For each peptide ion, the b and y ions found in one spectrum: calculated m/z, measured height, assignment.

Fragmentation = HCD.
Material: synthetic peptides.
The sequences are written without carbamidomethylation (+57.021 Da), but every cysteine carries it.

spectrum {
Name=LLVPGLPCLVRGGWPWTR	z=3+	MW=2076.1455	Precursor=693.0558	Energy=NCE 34
mz	relative abundance	assignment
175.119	0.086	y1
227.175	0.411	b2
557.799	0.016	y9++
559.299	0.031	y4
694.356	0.029	y11++
742.883	0.393	y12++
799.425	0.060	y13++
827.935	0.227	y14++
859.421	0.043	y7
876.462	1.000	y15++
925.996	0.129	y16++
}

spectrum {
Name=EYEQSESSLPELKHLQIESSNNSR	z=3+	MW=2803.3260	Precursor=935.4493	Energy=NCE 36
mz	relative abundance	assignment
175.119	0.121	y1
262.151	0.026	y2
293.113	0.305	b2
422.156	0.079	b3
577.269	0.045	y5
642.818	0.166	y11++
664.301	0.378	y6
706.866	0.148	y12++
763.408	0.161	y13++
793.344	0.404	y7
876.455	0.815	y15++
906.428	0.443	y8
932.997	0.111	y16++
976.513	0.065	y17++
1020.029	0.180	y18++
1034.486	0.746	y9
1084.551	0.090	y19++
1128.067	0.160	y20++
1147.570	0.773	y10
1256.617	0.078	y22++
1284.629	1.000	y11
1412.724	0.216	y12
1525.808	0.079	y13
1654.851	0.041	y14
1751.903	0.218	y15
}

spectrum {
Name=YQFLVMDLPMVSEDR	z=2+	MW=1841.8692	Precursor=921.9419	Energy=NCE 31
mz	relative abundance	assignment
175.119	0.180	y1
290.146	0.080	y2
292.129	1.000	b2
419.188	0.011	y3
439.198	0.591	b3
506.221	0.170	y4
552.282	0.140	b4
605.289	0.049	y5
651.350	0.042	b5
736.329	0.027	y6
782.391	0.013	b6
833.382	0.835	y7
897.417	0.012	b7
946.466	0.624	y8
1061.493	0.463	y9
1192.534	0.946	y10
1291.602	0.601	y11
1404.686	0.259	y12
1551.755	0.272	y13
}

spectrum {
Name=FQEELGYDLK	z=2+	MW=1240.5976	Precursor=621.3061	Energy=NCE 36
mz	relative abundance	assignment
147.113	0.397	y1
260.197	1.000	y2
276.134	0.744	b2
375.224	0.485	y3
405.177	0.146	b3
534.219	0.031	b4
538.287	0.197	y4
595.309	0.732	y5
704.325	0.006	b6
708.393	0.452	y6
837.435	0.252	y7
966.478	0.554	y8
1094.536	0.024	y9
}

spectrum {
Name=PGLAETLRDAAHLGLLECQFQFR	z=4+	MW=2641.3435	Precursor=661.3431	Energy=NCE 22
mz	relative abundance	assignment
155.081	0.077	b2
175.119	0.117	y1
268.166	0.075	b3
299.161	0.079	y4++
322.187	0.227	y2
363.190	0.052	y5++
411.551	0.078	b12+++
443.205	0.210	y6++
449.246	0.150	b13+++
450.246	0.154	y3
468.245	0.207	b5
468.253	0.207	b14+++
505.947	0.562	b15+++
543.642	0.782	b16+++
564.269	0.134	y8++
586.656	1.000	b17+++
597.314	0.323	y4
616.823	0.185	b12++
640.000	0.315	b18+++
673.365	0.146	b13++
682.686	0.288	b19+++
725.373	0.241	y5
731.709	0.093	b20+++
758.418	0.140	b15++
774.393	0.186	y12++
774.395	0.186	b21+++
792.402	0.165	y20+++
814.960	0.193	b16++
830.097	0.115	y21+++
849.104	0.162	y22+++
879.481	0.213	b17++
885.404	0.346	y6
1014.446	0.229	y7
1127.530	0.100	y8
}

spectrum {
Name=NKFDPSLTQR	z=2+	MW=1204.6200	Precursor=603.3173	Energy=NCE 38
mz	relative abundance	assignment
175.119	0.059	y1
243.145	0.077	b2
303.178	0.013	y2
351.201	0.014	y6++
390.214	0.062	b3
404.225	0.022	y3
505.241	0.027	b4
517.309	0.014	y4
546.296	0.018	y9++
604.341	0.031	y5
701.394	1.000	y6
816.421	0.116	y7
963.489	0.123	y8
}

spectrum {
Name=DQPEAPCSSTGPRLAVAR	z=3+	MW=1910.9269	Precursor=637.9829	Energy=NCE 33
mz	relative abundance	assignment
175.119	0.082	y1
244.093	0.130	b2
341.146	0.019	b3
557.820	0.049	y11++
637.835	0.178	y12++
686.362	0.898	y13++
721.880	0.593	y14++
786.402	0.259	y15++
834.928	1.000	y16++
}

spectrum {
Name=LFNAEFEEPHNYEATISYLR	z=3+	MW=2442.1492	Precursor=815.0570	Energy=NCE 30
mz	relative abundance	assignment
175.119	0.256	y1
261.160	0.480	b2
288.203	0.069	y2
375.203	0.302	b3
538.298	0.216	y4
651.382	0.054	y5
683.841	0.342	y11++
732.367	1.000	y12++
752.430	0.111	y6
796.889	0.160	y13++
823.467	0.336	y7
861.410	0.218	y14++
934.944	0.565	y15++
952.510	0.326	y8
999.466	0.401	y16++
1034.984	0.337	y17++
1092.006	0.695	y18++
1115.573	0.440	y9
1165.540	0.089	y19++
1229.616	0.553	y10
1366.675	0.086	y11
1463.728	0.577	y12
}

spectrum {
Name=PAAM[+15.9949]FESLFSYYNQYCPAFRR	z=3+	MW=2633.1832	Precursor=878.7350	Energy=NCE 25
mz	relative abundance	assignment
169.097	0.642	b2
175.119	0.210	y1
240.134	0.538	b3
387.170	0.539	b4
534.238	0.144	b5
663.281	0.217	b6
769.354	0.090	y11++
806.409	0.090	y6
812.870	0.235	y12++
886.404	0.619	y13++
942.946	0.268	y14++
986.462	0.847	y15++
1010.465	0.082	b9
1050.983	0.784	y16++
1124.518	1.000	y17++
1198.035	0.336	y18++
1233.554	0.748	y19++
1269.073	0.374	y20++
}

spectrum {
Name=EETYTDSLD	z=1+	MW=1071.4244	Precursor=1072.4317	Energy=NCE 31
mz	relative abundance	assignment
259.092	0.806	b2
334.161	0.089	y3
360.140	1.000	b3
523.203	0.144	b4
624.251	0.109	b5
713.299	0.028	y6
739.278	0.057	b6
826.310	0.074	b7
}